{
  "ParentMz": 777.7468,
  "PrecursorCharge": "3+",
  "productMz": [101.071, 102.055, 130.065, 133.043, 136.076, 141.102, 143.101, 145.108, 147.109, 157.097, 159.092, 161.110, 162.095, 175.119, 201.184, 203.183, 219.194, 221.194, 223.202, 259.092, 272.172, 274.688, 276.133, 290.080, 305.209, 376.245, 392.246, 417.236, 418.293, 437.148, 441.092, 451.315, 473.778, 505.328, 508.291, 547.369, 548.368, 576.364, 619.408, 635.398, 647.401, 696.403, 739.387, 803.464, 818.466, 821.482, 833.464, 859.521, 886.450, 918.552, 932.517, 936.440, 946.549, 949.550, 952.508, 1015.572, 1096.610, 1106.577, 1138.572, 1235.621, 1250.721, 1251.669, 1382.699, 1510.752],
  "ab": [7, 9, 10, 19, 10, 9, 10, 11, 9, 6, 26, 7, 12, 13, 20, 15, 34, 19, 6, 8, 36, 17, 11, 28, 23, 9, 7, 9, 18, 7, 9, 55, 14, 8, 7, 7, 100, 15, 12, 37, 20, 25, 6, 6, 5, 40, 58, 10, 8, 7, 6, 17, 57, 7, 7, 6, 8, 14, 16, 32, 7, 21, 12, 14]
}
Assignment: (+304.21)-SLAAEGIC(+57.02)EFQWSPK(+304.21) (confident)
PTMs: an iTRAQ 8-plex tag on the N-terminus, carbamidomethylation on C8 and an iTRAQ 8-plex tag on K15 | Elemental formula: C91[13C]14H163N25[15N]2O30S | Theoretical neutral mass: 2330.2190 Da | Precursor mass error: -0.2 ppm | Matched intensity: 60% | Species: Phaeodactylum tricornutum | Order not fixed by the main ion series: E5-G6
Peaks accounted for:
101.071	Imm-Q
102.055	Imm-E
133.043	Imm-C(cam)
159.092	Imm-W
274.688	y2²⁺
276.133	internal FQ
290.080	internal C(+57.02)E
305.209	cleaved tag
392.246	b1
437.148	internal C(+57.02)EF
451.315	y1
505.328	b2
548.368	y2
576.364	b3
619.408	a4
635.398	y3
647.401	b4
803.464	y4-H2O
821.482	y4
833.464	b6
918.552	a7
932.517	y5-NH3
946.549	b7
949.550	y5
1096.610	y6
1106.577	b8
1235.621	b9
1382.699	b10
1510.752	b11

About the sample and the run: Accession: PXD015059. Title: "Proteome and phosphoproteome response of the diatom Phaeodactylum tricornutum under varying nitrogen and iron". This one is from Phaeodactylum tricornutum. Recorded for this sample: material: cells. Proteolysis was carried out with trypsin. MS instrument: LTQ Orbitrap Velos.